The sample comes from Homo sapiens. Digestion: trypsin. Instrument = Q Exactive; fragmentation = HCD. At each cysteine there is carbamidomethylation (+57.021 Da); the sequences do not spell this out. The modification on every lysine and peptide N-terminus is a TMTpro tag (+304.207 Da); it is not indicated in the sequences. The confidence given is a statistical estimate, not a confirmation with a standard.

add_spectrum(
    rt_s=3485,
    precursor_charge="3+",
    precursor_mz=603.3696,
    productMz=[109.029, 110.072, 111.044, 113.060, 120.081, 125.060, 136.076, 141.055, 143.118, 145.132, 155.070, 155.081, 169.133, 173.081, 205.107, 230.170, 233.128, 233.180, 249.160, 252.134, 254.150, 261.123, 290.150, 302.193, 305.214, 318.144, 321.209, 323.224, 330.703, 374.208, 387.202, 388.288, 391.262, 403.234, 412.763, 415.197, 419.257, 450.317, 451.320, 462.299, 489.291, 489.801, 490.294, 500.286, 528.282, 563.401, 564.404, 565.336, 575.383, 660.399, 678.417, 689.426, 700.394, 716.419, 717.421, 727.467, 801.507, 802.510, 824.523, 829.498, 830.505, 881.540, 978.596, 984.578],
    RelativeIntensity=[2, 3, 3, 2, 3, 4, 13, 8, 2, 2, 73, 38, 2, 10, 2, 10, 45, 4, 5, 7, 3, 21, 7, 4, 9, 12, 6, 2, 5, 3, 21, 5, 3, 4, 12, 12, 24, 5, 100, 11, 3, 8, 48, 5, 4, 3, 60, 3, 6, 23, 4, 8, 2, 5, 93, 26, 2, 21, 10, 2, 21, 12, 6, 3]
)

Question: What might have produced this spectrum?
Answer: NALGGLPGPYIK [firm]

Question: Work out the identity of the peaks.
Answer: 451.320 y1 +K, 564.404 y2 +I, 727.467 y3 +Y, 824.523 y4 +P, 412.763 y4^2+, 881.540 y5 +G, 978.596 y6 +P, 489.801 y6^2+, 419.257 b1 +N, 490.294 b2 +A, 660.399 b4 +LG, 717.421 b5 +G, 830.505 b6 +L, 984.578 b8 +PG, 700.394 b5-NH3, 391.262 a1, 462.299 a2, 575.383 a3, 689.426 a5, 802.510 a6, 155.081 internal PG, 233.128 internal PY-CO, 252.134 internal PGP, 261.123 internal PY, 318.144 internal GPY, 374.208 internal PYI, 415.197 internal PGPY, 528.282 internal PGPYI, 136.076 imm Y, 305.214 whole tag

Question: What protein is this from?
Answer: Inosine triphosphate pyrophosphatase (ITPA, Q9BY32), residues 78 to 89.

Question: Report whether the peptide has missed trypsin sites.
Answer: Zero.